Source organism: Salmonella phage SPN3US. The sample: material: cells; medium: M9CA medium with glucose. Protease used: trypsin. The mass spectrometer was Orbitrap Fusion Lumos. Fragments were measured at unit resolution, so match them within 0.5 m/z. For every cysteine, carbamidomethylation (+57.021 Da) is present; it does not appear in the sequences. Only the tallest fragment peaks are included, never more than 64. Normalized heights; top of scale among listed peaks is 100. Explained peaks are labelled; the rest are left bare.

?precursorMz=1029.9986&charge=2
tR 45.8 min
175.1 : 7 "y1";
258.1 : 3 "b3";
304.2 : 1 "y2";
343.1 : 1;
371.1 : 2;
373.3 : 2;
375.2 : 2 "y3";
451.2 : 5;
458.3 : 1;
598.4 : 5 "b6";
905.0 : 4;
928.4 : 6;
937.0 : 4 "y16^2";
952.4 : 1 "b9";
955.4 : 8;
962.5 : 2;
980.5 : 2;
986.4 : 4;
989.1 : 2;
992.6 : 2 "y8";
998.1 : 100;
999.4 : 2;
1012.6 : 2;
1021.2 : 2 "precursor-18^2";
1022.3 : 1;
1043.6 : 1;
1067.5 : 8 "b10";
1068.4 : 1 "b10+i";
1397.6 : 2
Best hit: GEAIARPQEDITQQM[Oxidation]AER
Probability correct: 99%
Close rivals: none
Modified residues: oxidation on M15
Elemental formula: C83H139N27O32S
Explained intensity: 20%
Cleavages seen: 8 of 17
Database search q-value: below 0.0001
Residues whose order the peaks leave open: G1-E2, I4-R6, P7-E9, I11-M15